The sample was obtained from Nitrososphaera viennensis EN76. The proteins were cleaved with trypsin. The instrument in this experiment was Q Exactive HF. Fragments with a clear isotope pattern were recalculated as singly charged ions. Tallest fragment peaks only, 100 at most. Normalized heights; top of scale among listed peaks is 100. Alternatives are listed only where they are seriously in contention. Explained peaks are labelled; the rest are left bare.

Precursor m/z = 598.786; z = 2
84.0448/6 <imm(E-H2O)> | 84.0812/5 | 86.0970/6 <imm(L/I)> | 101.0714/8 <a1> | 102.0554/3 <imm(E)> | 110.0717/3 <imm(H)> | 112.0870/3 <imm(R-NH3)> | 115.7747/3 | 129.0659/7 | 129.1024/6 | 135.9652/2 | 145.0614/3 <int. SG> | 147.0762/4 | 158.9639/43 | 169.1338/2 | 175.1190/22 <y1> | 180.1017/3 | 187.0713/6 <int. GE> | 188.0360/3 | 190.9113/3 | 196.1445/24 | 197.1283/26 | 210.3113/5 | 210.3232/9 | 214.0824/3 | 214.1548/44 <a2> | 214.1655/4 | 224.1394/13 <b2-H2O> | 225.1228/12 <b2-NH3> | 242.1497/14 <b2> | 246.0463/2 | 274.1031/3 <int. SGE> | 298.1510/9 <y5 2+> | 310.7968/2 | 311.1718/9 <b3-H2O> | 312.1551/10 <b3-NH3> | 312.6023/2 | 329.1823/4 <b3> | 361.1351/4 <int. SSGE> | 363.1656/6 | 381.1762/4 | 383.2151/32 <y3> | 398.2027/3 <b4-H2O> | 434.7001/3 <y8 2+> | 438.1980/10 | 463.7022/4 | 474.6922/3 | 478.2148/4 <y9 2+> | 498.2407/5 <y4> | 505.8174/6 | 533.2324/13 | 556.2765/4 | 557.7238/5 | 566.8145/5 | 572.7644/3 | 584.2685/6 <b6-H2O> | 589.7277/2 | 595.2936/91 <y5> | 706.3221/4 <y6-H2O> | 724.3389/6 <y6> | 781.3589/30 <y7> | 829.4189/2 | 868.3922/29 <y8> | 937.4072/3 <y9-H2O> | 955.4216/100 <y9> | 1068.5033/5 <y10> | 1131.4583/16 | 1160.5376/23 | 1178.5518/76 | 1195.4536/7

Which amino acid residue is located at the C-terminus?
Arginine [R].

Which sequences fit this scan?
QLSSGEPDAHR - 0.99